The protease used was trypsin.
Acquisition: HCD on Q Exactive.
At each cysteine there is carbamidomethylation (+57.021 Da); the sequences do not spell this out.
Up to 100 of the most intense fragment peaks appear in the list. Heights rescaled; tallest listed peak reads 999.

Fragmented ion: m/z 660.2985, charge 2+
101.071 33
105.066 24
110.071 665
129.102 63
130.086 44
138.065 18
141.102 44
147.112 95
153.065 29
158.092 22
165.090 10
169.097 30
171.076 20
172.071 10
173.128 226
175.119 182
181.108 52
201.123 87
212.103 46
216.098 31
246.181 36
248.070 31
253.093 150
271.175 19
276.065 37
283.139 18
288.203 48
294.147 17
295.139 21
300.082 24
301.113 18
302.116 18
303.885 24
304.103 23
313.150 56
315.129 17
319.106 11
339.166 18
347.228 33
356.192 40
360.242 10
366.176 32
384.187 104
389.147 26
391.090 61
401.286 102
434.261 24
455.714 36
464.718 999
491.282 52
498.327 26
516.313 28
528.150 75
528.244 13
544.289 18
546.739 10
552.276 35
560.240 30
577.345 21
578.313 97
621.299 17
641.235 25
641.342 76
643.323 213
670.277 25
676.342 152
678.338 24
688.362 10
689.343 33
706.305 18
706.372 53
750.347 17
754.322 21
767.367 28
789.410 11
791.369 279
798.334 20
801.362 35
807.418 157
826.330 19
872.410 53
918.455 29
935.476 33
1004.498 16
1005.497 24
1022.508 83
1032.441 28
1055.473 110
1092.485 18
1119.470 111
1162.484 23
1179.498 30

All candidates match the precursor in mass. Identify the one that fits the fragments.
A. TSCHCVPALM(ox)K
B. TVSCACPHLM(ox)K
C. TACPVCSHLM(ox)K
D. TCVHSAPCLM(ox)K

Which one? B, TVSCACPHLM(ox)K. Looking at matched b and y ions, we get 2 for A, 9 for B, 4 for C and 2 for D.

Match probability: 99%
Assignments: {"immonium H": 110.071, "y1-H2O": 129.102, "y1-NH3": 130.086, "y1": 147.112, "a2": 173.128, "b2": 201.123, "y2": 294.147, "SCA internal": 319.106, "y9-CH4SO++": 528.244, "y4": 544.289, "y9++": 560.240, "y5-CH4SO": 577.345, "y5": 641.342, "y7": 872.410, "y8": 1032.441, "y9-CH4SO": 1055.473, "y9": 1119.470}